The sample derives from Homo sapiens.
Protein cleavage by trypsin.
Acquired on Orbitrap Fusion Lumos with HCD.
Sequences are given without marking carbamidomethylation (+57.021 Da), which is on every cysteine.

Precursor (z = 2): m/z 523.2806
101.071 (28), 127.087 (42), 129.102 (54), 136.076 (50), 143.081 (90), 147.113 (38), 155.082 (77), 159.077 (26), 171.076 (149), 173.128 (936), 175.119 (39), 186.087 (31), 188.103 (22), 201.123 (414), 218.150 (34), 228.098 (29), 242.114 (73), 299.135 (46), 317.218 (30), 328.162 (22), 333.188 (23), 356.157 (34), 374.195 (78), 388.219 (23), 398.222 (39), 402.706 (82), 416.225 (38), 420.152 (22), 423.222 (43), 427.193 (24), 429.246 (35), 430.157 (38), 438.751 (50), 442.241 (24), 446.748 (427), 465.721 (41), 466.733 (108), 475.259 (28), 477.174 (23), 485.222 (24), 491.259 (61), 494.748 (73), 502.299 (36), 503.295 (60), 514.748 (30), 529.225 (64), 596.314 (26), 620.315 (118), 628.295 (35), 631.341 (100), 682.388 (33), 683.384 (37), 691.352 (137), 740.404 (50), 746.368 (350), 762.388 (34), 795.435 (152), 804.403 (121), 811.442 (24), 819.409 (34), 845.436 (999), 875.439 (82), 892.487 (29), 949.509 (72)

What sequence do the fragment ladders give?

The neutral mass of the precursor (m/z 523.2806, 2+) is 1044.547 Da.

y-ion ladder, read starting at the C-terminus, from H2O plus a proton (19.018):
y1 147.113: +128.095 = K
y2 218.150: +71.037 = A
y3 317.218: +99.068 = V
y5 502.299: +185.081 = a gap consistent with A + N, or G + Q
y6 631.341: +129.042 = E
y7 746.368: +115.027 = D
y8 845.436: +99.068 = V
From the last y ion up to MH+: 200.12 = a gap consistent with L/I + S, or T + V

Sequence with mass gaps: <gap 200.12>VDE<gap 185.081>VAK.

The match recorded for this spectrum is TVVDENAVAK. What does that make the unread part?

TV accounts for the 200.12 gap (calc. 200.116).
NA accounts for the 185.081 gap (calc. 185.080).
Whole peptide: calculated 1044.545 Da, measured 1044.547.

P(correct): 99%
Annotated peaks:
y1-H2O: 129.10
y1: 147.11
a2: 173.13
int NA: 186.09
b2: 201.12
y2: 218.15
y3: 317.22
y8^2+: 423.22
int DENA: 430.16
y5: 502.30
y6: 631.34
y7: 746.37
y8: 845.44